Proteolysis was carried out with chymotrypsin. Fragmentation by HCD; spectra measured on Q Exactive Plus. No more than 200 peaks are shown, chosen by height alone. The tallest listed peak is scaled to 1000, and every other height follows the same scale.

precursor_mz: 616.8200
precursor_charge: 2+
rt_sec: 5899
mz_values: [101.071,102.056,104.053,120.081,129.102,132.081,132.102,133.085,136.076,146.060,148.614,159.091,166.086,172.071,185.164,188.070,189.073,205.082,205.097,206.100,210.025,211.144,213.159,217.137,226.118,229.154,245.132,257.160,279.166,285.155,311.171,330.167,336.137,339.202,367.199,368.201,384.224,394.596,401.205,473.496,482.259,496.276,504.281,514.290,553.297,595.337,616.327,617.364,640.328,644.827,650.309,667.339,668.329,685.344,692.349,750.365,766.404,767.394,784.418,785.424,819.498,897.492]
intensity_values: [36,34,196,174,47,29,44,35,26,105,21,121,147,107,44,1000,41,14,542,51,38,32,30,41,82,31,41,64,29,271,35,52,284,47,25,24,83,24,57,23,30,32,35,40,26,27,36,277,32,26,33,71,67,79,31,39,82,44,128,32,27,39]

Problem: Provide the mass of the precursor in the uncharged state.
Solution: Multiplying (m/z − 1.00728) by 2 gives a neutral mass of 1231.625 Da.

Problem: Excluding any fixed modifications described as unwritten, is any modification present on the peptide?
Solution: Nope.

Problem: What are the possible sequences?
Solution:
  NGLVATEVLMW - 99%

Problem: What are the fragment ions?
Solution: 205.097 -> y1, 336.137 -> y2, 285.155 -> b3, 104.053 -> M immonium, 784.418 -> b8, 159.091 -> W immonium, 172.071 -> b2, 384.224 -> b4, 766.404 -> b8-H2O, 685.344 -> b7, 667.339 -> b7-H2O, 668.329 -> b7-NH3, 257.160 -> a3, 401.205 -> internal VATE, 330.167 -> internal TEV, 206.100 -> y1 isotope, 185.164 -> internal LV-CO, 767.394 -> b8-NH3, 217.137 -> internal LM-CO, 245.132 -> internal LM, 102.056 -> E immonium, 785.424 -> b8 isotope, 213.159 -> internal LV, 367.199 -> b4-NH3

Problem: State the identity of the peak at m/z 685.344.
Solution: m/z 685.344 corresponds to b7, i.e. the first 7 residues (NGLVATE), charge 1+.